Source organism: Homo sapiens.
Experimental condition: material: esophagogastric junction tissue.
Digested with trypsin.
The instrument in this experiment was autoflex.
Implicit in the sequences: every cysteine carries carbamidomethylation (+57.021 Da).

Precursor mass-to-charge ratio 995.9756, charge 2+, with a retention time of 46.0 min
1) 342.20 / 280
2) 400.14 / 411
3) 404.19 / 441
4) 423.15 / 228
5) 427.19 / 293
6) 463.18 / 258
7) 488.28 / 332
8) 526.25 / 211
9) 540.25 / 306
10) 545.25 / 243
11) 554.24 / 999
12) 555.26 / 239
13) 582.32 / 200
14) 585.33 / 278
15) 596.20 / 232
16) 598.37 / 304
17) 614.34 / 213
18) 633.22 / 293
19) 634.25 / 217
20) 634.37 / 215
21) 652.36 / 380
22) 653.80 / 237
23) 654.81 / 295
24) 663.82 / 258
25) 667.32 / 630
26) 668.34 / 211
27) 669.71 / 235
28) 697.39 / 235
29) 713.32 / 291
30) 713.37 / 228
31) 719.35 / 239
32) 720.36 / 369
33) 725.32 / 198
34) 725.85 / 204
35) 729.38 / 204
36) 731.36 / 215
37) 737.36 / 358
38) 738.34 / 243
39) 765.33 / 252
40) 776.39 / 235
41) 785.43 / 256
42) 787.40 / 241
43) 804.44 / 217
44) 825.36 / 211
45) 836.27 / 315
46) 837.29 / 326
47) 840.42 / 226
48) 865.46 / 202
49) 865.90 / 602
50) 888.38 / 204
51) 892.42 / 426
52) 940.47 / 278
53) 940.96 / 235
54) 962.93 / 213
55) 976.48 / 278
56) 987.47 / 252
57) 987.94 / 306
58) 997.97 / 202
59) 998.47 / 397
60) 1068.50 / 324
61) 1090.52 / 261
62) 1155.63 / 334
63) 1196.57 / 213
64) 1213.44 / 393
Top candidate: [Gln->pyro-Glu]-QAEELIQQEHADQAEIR (almost certain, 99%)
Calculated mass: 1989.9392 Da
Precursor mass error: -1.3 ppm
Explained intensity: 25%
Bond coverage: 8 of 16
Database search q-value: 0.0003
Protein match: Interferon-induced protein with tetratricopeptide repeats 3 (IFIT3, O14879)
Species: Homo sapiens
Order taken from the database: A2-E3, E4-L5, E9-A11, D12-Q13, A14-R17
Interpreted peaks:
| m/z | ion |
|---|---|
| 423.15 | b4-H2O |
| 488.28 | y4 |
| 526.25 | y9-NH3 2+ |
| 554.24 | b5 |
| 653.80 | y11-H2O 2+ |
| 667.32 | b6 |
| 713.37 | y6-H2O |
| 719.35 | y12 2+ |
| 731.36 | y6 |
| 840.42 | y14 2+ |
| 940.47 | y16 2+ |
| 987.47 | parent-NH3 2+ |
| 1068.50 | y9 |
| 1196.57 | y10 |